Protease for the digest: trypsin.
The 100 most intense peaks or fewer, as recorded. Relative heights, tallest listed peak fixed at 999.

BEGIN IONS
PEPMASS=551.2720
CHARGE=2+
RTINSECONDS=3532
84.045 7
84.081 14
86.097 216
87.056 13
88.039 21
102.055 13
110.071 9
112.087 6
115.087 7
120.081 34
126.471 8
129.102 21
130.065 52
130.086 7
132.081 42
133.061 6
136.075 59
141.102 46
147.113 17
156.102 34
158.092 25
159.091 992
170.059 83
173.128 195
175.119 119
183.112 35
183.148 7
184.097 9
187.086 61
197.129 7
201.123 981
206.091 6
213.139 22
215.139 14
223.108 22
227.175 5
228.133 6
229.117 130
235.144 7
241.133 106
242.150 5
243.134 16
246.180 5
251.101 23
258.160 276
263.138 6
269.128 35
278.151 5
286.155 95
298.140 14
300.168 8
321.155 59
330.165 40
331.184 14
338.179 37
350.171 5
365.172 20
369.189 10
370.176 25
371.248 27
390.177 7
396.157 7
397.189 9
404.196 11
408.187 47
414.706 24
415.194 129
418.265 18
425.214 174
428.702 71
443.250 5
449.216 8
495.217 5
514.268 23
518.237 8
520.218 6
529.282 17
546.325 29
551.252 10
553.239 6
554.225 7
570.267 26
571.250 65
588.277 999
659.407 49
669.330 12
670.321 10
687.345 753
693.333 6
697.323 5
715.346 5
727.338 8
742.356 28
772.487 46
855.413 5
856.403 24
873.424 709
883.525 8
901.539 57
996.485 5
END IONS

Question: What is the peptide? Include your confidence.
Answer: DIWVYSYR (high, 99%)

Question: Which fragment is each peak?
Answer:
m/z 175.119: y1
m/z 338.179: y2
m/z 425.214: y3
m/z 588.277: y4
m/z 687.345: y5
m/z 873.424: y6
m/z 229.117: b2
m/z 415.194: b3
m/z 514.268: b4
m/z 158.092: y1-NH3
m/z 321.155: y2-NH3
m/z 408.187: y3-NH3
m/z 570.267: y4-H2O
m/z 571.250: y4-NH3
m/z 669.330: y5-H2O
m/z 670.321: y5-NH3
m/z 855.413: y6-H2O
m/z 856.403: y6-NH3
m/z 428.702: y6-NH3 2+
m/z 397.189: b3-H2O
m/z 88.039: a1
m/z 201.123: a2
m/z 223.108: YS-CO internal
m/z 235.144: VY-CO internal
m/z 251.101: YS internal
m/z 258.160: WV-CO internal
m/z 263.138: VY internal
m/z 286.155: WV internal
m/z 300.168: IW internal
m/z 350.171: VYS internal
m/z 449.216: WVY internal
m/z 86.097: Imm-L/I
m/z 112.087: Imm-R-NH3
m/z 136.075: Imm-Y
m/z 159.091: Imm-W